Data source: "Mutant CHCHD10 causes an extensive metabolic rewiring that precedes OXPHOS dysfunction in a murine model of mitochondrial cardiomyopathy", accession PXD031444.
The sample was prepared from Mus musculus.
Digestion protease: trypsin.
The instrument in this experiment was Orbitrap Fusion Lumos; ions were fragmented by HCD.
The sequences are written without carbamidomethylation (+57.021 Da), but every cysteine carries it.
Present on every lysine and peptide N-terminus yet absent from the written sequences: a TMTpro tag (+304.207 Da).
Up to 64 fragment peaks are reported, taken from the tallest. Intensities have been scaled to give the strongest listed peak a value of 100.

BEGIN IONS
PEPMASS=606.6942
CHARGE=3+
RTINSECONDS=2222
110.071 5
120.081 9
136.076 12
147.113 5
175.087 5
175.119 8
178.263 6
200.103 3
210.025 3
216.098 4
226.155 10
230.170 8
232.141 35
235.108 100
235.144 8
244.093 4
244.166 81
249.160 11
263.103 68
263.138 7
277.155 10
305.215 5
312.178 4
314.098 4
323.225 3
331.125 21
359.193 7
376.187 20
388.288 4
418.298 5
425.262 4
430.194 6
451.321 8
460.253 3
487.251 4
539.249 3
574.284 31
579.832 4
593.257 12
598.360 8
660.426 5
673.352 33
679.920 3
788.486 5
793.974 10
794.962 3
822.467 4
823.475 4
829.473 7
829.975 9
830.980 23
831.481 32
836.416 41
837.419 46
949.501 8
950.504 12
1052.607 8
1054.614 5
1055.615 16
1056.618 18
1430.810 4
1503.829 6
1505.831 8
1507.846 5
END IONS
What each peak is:
175.12,y1
232.14,y2
460.25,y4
579.83,y7^2+
418.30,b1
660.43,b3
679.92,b6^2+
793.97,b8^2+
110.07,imm H
305.22,cleaved tag
Shortlist:
1. LLEHKEIDGR (prob. 0.90)
Mods: only the fixed ones
Monoisotopic mass: 1817.0656 Da
Bonds covered: 5 of 9
Protein match: 26S proteasome regulatory subunit 10B (Psmc6, P62334)
Species: Mus musculus